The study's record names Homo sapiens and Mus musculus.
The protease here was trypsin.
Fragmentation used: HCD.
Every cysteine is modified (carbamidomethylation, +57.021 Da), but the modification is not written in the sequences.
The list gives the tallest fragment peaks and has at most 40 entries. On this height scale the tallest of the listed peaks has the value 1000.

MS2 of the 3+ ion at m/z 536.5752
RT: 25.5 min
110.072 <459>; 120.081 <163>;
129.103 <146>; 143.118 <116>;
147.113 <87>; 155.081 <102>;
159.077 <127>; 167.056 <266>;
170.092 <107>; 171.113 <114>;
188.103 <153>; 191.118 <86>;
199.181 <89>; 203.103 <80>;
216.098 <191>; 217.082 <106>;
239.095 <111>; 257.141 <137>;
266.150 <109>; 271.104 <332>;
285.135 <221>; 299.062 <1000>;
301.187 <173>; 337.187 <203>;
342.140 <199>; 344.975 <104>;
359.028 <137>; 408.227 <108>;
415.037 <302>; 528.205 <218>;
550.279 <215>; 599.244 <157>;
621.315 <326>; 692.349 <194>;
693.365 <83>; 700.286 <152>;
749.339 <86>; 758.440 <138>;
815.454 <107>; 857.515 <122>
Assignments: 110.072 (imm(H)), 120.081 (imm(F)), 257.141 (a2), 266.150 (internal PPA), 271.104 (y2), 285.135 (b2), 337.187 (internal PPAA), 342.140 (y3), 408.227 (internal PPAAA), 528.205 (y5), 550.279 (b5), 599.244 (y6), 621.315 (b6), 692.349 (b7), 700.286 (y7)
Top hit: HFPPAAATDTAADAHD (99%)
Mods: none | Calculated monoisotopic mass: 1606.7012 Da | Precursor error: +1.6 ppm | Share of listed intensity explained: 44% | Source protein: Alpha-2-macroglobulin (A2M, Q7SIH1) | Organism: Bos taurus | Neutral mass: 1606.704 Da | Termini: one end was not made by the enzyme | Order not shown by the fragments: H1-F2, P3-A5, T8-D9, A12-D13, H15-D16